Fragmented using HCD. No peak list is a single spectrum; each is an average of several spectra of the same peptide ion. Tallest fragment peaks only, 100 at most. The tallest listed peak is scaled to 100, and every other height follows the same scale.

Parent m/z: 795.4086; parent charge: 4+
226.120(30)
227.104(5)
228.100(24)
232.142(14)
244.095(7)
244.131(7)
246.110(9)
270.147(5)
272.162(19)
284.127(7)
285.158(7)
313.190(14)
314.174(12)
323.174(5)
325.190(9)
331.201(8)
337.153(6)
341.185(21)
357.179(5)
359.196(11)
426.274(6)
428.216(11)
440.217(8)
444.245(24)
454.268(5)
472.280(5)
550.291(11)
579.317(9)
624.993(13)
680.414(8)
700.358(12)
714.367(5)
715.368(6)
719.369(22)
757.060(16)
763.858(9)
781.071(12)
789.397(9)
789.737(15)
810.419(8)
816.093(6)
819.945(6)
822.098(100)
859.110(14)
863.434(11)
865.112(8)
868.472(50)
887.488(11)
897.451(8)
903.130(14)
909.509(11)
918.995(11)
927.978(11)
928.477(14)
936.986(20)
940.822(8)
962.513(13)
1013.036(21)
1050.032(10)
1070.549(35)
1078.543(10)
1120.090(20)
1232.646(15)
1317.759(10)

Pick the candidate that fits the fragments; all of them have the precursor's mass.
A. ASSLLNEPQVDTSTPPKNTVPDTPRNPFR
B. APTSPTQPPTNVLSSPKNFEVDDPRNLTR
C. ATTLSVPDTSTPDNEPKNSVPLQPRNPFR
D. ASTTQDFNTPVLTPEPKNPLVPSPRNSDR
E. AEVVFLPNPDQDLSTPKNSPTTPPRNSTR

A, which is ASSLLNEPQVDTSTPPKNTVPDTPRNPFR. How many b and y ions does each candidate match? 20 for A, 3 for B, 0 for C, 4 for D and 2 for E.

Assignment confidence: very high
Peak annotations:
226.120: int PQ
227.104: int EP
228.100: b3-H2O
244.095: int NE
246.110: b3
325.190: int PQV
331.201: a4
341.185: b4-H2O
357.179: int LNE
359.196: b4
440.217: int PQVD
444.245: y7++
454.268: b5-H2O
472.280: b5
550.291: y9++
579.317: y15+++
715.368: b7
819.945: y14++
822.098: y22+++
865.112: y23+++
868.472: y15++
887.488: y7
903.130: y24+++
918.995: y16++
940.822: y25+++
962.513: y17++
1013.036: y18++
1070.549: y19++
1120.090: y20++
1232.646: y22++